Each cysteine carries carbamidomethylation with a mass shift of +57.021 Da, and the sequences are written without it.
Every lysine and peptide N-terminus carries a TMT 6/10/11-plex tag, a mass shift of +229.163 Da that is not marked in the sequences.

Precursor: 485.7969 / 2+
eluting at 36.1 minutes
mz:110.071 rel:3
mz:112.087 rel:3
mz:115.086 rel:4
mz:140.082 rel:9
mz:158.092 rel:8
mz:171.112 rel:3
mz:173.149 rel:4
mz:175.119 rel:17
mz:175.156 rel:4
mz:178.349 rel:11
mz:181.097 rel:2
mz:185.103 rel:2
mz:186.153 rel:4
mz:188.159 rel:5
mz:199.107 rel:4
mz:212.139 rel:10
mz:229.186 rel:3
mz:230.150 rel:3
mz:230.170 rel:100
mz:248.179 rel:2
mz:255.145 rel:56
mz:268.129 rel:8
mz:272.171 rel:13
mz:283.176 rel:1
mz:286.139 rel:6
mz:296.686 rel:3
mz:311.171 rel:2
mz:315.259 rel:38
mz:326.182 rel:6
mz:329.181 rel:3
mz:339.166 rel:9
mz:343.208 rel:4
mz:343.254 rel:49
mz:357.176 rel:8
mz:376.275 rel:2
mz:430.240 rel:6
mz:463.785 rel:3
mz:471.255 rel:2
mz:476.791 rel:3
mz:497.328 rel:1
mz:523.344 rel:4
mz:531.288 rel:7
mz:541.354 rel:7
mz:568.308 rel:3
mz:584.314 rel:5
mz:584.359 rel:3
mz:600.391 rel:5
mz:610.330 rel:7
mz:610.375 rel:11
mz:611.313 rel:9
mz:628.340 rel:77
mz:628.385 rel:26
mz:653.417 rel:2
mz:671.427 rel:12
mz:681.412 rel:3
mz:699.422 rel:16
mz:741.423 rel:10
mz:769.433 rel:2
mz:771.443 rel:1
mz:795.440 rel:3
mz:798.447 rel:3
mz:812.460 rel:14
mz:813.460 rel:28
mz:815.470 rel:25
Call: LPTSAPR 99%
Calculated mass: 969.5810 Da | Precursor mass error: -1.8 ppm | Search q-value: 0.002 | Measured neutral mass: 969.579 Da | Order not shown by the fragments: none
Explained peaks: 230.17 -> whole tag | 628.34 -> y6 | 255.15 -> y2-17 | 343.25 -> b1 | 315.26 -> a1 | 628.39 -> b4 | 175.12 -> y1 | 699.42 -> b5 | 272.17 -> y2 | 671.43 -> a5 | 610.38 -> b4-18 | 611.31 -> y6-17 | 357.18 -> int PTSA | 268.13 -> int PTS-18 | 158.09 -> y1-17 | 541.35 -> b3 | 610.33 -> y6-18 | 531.29 -> y5 | 286.14 -> int PTS | 430.24 -> y4 | 326.18 -> y3-17 | 600.39 -> a4 | 199.11 -> int PT | 343.21 -> y3 | 523.34 -> b3-18 | 681.41 -> b5-18 | 171.11 -> int PT-28 | 112.09 -> imm R-17 | 476.79 -> precursor-18^2 | 181.10 -> int PT-18

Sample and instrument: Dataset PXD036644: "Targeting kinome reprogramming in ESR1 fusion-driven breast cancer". The study's record names Homo sapiens and Mus musculus. Recorded for this sample: material: patient-derived xenograft tumor; clinical group: ER-positive breast cancer; fraction: 04. Proteins were cut into peptides with trypsin. Recorded with HCD fragmentation (instrument: LTQ Orbitrap).